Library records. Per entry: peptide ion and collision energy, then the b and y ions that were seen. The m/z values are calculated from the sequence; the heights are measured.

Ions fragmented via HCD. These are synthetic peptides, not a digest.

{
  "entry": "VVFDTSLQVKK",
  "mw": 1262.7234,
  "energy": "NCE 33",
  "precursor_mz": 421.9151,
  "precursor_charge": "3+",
  "ions": [[147.113, 0.65, "y1"], [199.144, 0.77, "b2"], [251.671, 0.01, "y4^2+"], [275.208, 0.96, "y2"], [308.213, 0.06, "y5^2+"], [346.213, 0.01, "b3"], [351.729, 0.09, "y6^2+"], [374.276, 0.65, "y3"], [402.253, 0.45, "y7^2+"], [459.766, 0.28, "y8^2+"], [461.239, 0.02, "b4"], [502.335, 0.52, "y4"], [533.301, 0.32, "y9^2+"], [582.835, 0.03, "y10^2+"], [615.419, 0.51, "y5"], [702.451, 0.75, "y6"], [803.499, 1.00, "y7"], [918.525, 0.99, "y8"], [1065.594, 0.12, "y9"]]
}

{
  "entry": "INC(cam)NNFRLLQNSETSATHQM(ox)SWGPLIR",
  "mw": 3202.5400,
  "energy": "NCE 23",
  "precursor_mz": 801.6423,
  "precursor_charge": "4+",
  "ions": [[175.119, 0.15, "y1"], [228.134, 0.60, "b2"], [388.165, 0.20, "b3"], [460.214, 0.15, "b7^2+"], [516.756, 0.29, "b8^2+"], [555.361, 0.11, "y5"], [573.298, 0.20, "b9^2+"], [620.816, 0.14, "y10^2+"], [637.327, 0.29, "b10^2+"], [671.340, 0.16, "y11^2+"], [686.994, 0.08, "y18^3+"], [694.349, 0.24, "b11^2+"], [706.859, 0.17, "y12^2+"], [724.688, 0.07, "y19^3+"], [737.865, 0.19, "b12^2+"], [750.375, 0.28, "y13^2+"], [800.899, 1.00, "y14^2+"], [814.417, 0.20, "y21^3+"], [863.439, 0.25, "y22^3+"], [865.420, 0.53, "y15^2+"], [901.454, 0.21, "y23^3+"], [908.936, 0.46, "y16^2+"], [939.468, 0.41, "y24^3+"], [965.957, 0.65, "y17^2+"], [992.812, 0.65, "y25^3+"], [1029.987, 0.37, "y18^2+"], [1030.826, 0.27, "y26^3+"], [1032.504, 0.23, "b8"], [1145.588, 0.17, "b9"]]
}

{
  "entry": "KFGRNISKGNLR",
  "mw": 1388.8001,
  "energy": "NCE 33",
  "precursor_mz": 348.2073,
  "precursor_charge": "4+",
  "ions": [[144.605, 0.01, "y2^2+"], [175.119, 0.32, "y1"], [201.627, 0.01, "y3^2+"], [245.150, 0.01, "b4^2+"], [276.171, 0.01, "b2"], [288.203, 0.23, "y2"], [294.185, 0.06, "y5^2+"], [302.172, 0.03, "b5^2+"], [337.701, 0.06, "y6^2+"], [358.714, 0.01, "b6^2+"], [372.220, 0.14, "y10^3+"], [402.246, 0.16, "y3"], [405.903, 0.01, "b11^3+"], [421.242, 0.51, "y11^3+"], [451.264, 0.01, "y8^2+"], [459.267, 1.00, "y4"], [494.788, 0.01, "b9^2+"], [557.826, 0.19, "y10^2+"], [587.362, 0.24, "y5"], [603.336, 0.01, "b5"], [631.360, 0.02, "y11^2+"], [674.394, 0.15, "y6"], [803.452, 0.03, "b7"], [901.521, 0.01, "y8"]]
}

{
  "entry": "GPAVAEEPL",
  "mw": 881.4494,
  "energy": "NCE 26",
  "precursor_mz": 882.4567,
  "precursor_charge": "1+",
  "ions": [[132.102, 0.01, "y1"], [155.081, 0.01, "b2"], [226.119, 0.05, "b3"], [229.155, 0.20, "y2"], [325.187, 0.11, "b4"], [358.197, 0.04, "y3"], [396.224, 0.12, "b5"], [487.240, 0.02, "y4"], [525.267, 0.24, "b6"], [558.277, 0.04, "y5"], [654.309, 1.00, "b7"], [657.345, 0.04, "y6"], [728.383, 0.01, "y7"], [751.362, 0.04, "b8"], [825.435, 0.01, "y8"]]
}

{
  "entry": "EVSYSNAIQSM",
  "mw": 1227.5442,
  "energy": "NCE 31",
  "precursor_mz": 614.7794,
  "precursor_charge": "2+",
  "ions": [[150.058, 0.97, "y1"], [229.118, 0.16, "b2"], [237.090, 1.00, "y2"], [365.149, 0.21, "y3"], [751.326, 0.33, "b7"]]
}

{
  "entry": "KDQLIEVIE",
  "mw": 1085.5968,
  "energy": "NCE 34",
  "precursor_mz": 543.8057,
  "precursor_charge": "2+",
  "ions": [[148.060, 1.00, "y1"], [244.129, 0.09, "b2"], [261.145, 0.65, "y2"], [299.682, 0.05, "b5^2+"], [360.213, 0.02, "y3"], [364.203, 0.07, "b6^2+"], [372.188, 0.06, "b3"], [413.737, 0.01, "b7^2+"], [485.272, 0.17, "b4"], [489.255, 0.02, "y4"], [598.356, 0.21, "b5"], [602.340, 0.01, "y5"], [715.424, 0.01, "y6"], [727.398, 0.50, "b6"], [826.467, 0.57, "b7"], [939.551, 0.06, "b8"]]
}